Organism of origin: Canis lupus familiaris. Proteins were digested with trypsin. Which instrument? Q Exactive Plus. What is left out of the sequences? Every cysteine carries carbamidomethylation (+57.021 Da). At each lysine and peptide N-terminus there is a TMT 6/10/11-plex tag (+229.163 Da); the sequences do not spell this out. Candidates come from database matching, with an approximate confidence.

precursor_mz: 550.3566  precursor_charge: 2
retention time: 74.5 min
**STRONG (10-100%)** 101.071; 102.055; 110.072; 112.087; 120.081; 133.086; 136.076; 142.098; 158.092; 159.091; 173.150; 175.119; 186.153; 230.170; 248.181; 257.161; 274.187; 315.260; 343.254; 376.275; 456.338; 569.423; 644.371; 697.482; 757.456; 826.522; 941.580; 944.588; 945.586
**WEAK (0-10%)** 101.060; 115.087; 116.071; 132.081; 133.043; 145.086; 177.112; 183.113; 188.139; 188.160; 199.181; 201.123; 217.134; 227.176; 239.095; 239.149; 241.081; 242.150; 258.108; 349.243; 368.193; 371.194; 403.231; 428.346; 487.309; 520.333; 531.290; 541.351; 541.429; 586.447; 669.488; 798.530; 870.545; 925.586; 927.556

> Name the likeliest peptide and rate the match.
{"LLLQEVR": 0.99}

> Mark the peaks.
230.170 (intact tag); 274.187 (y2); 175.119 (y1); 456.338 (b2); 826.522 (b5); 343.254 (b1); 569.423 (b3); 697.482 (b4); 158.092 (y1-NH3); 315.260 (a1); 757.456 (y6); 102.055 (immonium E); 257.161 (y2-NH3); 101.071 (immonium Q); 644.371 (y5); 112.087 (immonium R-NH3); 798.530 (a5); 242.150 (internal LQ); 531.290 (y4); 925.586 (b6); 669.488 (a4); 258.108 (internal QE); 428.346 (a2); 403.231 (y3); 199.181 (internal LL-CO); 541.429 (a3); 227.176 (internal LL); 371.194 (internal LQE); 541.351 (prec-H2O^2)

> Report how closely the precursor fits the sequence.
Compared with the calculated m/z (550.3555), the error amounts to +2.1 ppm.